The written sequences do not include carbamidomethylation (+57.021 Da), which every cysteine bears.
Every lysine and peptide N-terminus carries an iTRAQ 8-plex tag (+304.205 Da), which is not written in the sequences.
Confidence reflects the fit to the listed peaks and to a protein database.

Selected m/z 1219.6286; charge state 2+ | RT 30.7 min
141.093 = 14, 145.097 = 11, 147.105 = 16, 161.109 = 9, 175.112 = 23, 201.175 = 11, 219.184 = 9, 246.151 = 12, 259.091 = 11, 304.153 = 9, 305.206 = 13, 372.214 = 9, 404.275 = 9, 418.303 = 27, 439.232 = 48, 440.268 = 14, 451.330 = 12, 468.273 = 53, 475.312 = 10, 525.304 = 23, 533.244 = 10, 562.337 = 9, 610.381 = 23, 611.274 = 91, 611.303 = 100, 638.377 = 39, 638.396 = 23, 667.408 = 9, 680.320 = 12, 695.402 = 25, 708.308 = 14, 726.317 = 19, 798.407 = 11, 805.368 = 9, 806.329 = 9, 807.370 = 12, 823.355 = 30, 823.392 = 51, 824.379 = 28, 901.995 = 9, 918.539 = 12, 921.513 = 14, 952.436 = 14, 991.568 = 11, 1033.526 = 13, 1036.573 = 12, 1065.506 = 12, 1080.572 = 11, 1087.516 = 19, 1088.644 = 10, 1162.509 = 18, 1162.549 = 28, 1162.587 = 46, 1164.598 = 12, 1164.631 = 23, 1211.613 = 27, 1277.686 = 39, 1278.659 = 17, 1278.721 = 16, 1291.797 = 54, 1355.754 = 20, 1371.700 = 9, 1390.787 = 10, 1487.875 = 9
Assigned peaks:
| m/z | ion |
|---|---|
| 611.274 | y5 |
| 468.273 | b1 |
| 439.232 | y3 |
| 1277.686 | b9 |
| 638.377 | b3 |
| 695.402 | b4 |
| 525.304 | b2 |
| 610.381 | a3 |
| 921.513 | b6 |
| 708.308 | y6-NH3 |
| 1164.598 | b8 |
| 667.408 | a4 |
Likeliest peptide: YGLGPENELPLEPNGDYTR - 99%
PTMs: only the fixed ones
Theoretical neutral mass: 2437.2068 Da
Measured neutral mass: 2437.243 Da

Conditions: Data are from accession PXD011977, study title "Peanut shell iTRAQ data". The sample under study is from Arachis hypogaea. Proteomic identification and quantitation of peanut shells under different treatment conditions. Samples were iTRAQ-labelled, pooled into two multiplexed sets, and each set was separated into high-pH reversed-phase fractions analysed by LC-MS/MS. Conditions of this sample: run type: fraction series; material: shell; extract: high-pH reversed-phase peptide fraction; itraq channels: mixed treatment conditions. Digest: trypsin. The peptides were measured on TripleTOF 5600.